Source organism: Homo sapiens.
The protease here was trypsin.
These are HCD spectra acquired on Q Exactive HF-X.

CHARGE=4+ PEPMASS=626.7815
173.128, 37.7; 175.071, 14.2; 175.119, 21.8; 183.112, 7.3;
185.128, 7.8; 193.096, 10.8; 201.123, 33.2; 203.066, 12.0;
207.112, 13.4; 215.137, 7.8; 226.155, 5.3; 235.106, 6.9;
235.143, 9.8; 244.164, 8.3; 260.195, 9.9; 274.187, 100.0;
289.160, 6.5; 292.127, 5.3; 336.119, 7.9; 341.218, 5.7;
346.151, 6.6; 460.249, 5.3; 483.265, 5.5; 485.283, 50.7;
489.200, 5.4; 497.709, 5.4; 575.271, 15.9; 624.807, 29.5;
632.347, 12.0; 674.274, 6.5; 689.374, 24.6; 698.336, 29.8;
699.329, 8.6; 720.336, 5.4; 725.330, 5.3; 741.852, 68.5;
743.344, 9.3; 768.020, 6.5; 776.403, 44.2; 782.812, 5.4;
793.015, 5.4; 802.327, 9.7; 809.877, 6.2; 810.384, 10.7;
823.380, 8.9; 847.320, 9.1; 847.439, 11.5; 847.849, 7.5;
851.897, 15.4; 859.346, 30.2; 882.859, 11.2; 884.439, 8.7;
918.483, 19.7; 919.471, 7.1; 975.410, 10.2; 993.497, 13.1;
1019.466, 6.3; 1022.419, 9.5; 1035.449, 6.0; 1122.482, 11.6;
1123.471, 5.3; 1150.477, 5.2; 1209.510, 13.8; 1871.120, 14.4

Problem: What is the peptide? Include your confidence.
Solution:
1. DSEREGQGYSFVSRGEMEADVR (confident)

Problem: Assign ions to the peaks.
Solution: y2 (274.187); y13²⁺ (741.852); b8 (859.346); y12²⁺ (698.336); y11²⁺ (624.807); y1 (175.119); y10²⁺ (575.271); y15²⁺ (851.897); a2 (175.071); internal SF-CO (207.112); b2 (203.066); b7 (802.327); b9 (1022.419); y14²⁺ (823.380); internal SF (235.106); y20³⁺ (768.020); b6 (674.274); y6 (720.336); y4 (460.249)

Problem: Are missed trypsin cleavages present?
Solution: Yes: after R4 and R14 (2 in all).

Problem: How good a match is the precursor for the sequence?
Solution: The error is -2.6 ppm relative to the theoretical m/z of 626.7831.

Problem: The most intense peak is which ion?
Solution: m/z 274.187 is assigned as y2, that is, the last 2 residues (VR), charge 1+.